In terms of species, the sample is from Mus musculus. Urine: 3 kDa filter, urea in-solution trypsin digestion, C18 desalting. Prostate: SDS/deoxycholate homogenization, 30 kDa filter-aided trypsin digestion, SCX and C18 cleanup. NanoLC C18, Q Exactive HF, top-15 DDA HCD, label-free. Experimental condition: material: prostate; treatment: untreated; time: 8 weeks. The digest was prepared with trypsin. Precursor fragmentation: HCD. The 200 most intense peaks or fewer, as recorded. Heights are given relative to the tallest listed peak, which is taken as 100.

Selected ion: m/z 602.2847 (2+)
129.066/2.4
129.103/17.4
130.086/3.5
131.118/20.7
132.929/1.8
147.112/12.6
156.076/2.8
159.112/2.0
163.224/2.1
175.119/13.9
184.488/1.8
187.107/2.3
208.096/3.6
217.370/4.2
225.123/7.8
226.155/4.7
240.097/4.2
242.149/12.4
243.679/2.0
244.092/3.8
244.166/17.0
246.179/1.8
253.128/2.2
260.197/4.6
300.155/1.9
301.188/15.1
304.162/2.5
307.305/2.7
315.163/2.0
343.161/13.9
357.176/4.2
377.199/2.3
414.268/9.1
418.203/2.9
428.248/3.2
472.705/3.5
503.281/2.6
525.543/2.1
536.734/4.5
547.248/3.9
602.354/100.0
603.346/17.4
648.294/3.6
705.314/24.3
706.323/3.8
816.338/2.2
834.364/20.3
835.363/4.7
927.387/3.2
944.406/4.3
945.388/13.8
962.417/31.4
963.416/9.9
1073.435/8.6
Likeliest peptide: LQQEGTENER, very strong, 99%
Mods: none
Molecular formula: C47H78N16O21
Monoisotopic mass: 1202.5527 Da
Explained intensity: 36%
Ions assigned: 175.119 -> y1; 304.162 -> y2; 418.203 -> y3; 547.248 -> y4; 648.294 -> y5; 705.314 -> y6; 834.364 -> y7; 962.417 -> y8; 242.149 -> b2; 816.338 -> y7-H2O; 944.406 -> y8-H2O; 945.388 -> y8-NH3; 472.705 -> y8-H2O++; 536.734 -> y9-H2O++; 225.123 -> b2-NH3; 244.092 -> int. EN; 706.323 -> y6 13C; 835.363 -> y7 13C; 963.416 -> y8 13C